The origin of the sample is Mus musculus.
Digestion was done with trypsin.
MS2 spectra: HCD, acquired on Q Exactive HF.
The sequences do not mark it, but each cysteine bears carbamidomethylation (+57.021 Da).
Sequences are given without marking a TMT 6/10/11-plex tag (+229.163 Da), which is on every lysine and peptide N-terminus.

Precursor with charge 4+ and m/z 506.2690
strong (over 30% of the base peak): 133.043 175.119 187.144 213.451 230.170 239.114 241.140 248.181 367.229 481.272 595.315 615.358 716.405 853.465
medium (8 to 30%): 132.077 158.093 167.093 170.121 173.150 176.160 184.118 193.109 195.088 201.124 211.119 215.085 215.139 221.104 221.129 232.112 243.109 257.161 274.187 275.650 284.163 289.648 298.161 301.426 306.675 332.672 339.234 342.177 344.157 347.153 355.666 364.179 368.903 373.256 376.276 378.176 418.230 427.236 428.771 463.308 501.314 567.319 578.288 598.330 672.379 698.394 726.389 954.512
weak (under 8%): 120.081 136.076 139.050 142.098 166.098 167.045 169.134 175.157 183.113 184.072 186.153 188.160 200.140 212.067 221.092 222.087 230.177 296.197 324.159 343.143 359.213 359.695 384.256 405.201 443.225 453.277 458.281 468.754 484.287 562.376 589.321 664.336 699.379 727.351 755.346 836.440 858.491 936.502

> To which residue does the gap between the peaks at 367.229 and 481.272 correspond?
For a gap of 114.043, the match is asparagine (N), with residue mass 114.043.

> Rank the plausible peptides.
HNNCVTLTHTNQVVR
Est. probability: 99%

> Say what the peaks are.
immonium C(cam) (133.043); y1-NH3 (158.093); y1 (175.119); int VT-H2O (183.113); b1++ (184.118); int TL-CO (187.144); int VT (201.124); int TH-CO (211.119); int TL (215.139); int TH-H2O (221.104); whole tag (230.170); int TH (239.114); b2++ (241.140); int NQ (243.109); y2-NH3 (257.161); y2 (274.187); b3-NH3++ (289.648); b3++ (298.161); a1 (339.234); int NQV (342.177); int TNQ (344.157); b1 (367.229); y3 (373.256); b4++ (378.176); y7-H2O++ (418.230); y7++ (427.236); int TNQV (443.225); a2 (453.277); y8-H2O++ (468.754); b2 (481.272); y4-NH3 (484.287); y4 (501.314); a3 (567.319); b3-NH3 (578.288); b3 (595.315); y5-NH3 (598.330); y5 (615.358); y6-H2O (698.394); y6-NH3 (699.379); y6 (716.405); a4 (727.351); b4 (755.346); y7-NH3 (836.440); y7 (853.465); y8-H2O (936.502); y8 (954.512)

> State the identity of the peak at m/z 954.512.
The peak at m/z 954.512 is assigned to y8, which represents the last 8 residues (THTNQVVR), charge 1+.